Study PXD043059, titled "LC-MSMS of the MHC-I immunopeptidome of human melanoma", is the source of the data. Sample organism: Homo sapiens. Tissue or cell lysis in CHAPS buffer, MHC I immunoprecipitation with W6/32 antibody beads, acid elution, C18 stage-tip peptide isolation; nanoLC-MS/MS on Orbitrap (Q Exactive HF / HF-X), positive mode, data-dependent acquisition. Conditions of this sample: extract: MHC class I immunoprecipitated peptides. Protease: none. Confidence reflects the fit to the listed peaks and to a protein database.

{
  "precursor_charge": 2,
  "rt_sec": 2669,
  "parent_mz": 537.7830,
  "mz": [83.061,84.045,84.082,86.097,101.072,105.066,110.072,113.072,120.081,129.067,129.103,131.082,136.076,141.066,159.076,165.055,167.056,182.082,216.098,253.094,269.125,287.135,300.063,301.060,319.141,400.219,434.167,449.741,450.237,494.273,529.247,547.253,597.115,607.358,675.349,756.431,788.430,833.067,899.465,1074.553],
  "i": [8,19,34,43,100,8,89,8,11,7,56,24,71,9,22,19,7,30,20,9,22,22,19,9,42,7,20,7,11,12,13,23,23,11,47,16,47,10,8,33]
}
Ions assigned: [(84.045, "imm(Q-NH3)"), (84.082, "imm(K-NH3)"), (86.097, "imm(L/I)"), (101.072, "imm(Q)"), (110.072, "imm(H)"), (131.082, "a2"), (136.076, "imm(Y)"), (141.066, "b2-H2O"), (159.076, "b2"), (182.082, "y1"), (216.098, "int(SQ)"), (253.094, "int(DH)"), (269.125, "b3-H2O"), (287.135, "b3"), (319.141, "y2"), (400.219, "b4"), (434.167, "y3"), (449.741, "y7-H2O^2"), (450.237, "y7-NH3^2"), (494.273, "int(KLDH)"), (529.247, "y4-H2O"), (547.253, "y4"), (675.349, "y5"), (756.431, "b7"), (788.430, "y6"), (899.465, "y7-NH3"), (1074.553, "precursor")]
Suggested sequence: ASQLKLDHY
Match probability: 99%
Bond coverage: 7 of 8; Source protein: Peptidyl-prolyl cis-trans isomerase FKBP8 (FKBP8, Q14318); Position in protein: 280-288; Protein's organism: Homo sapiens; Residues whose order the peaks leave open: A1-S2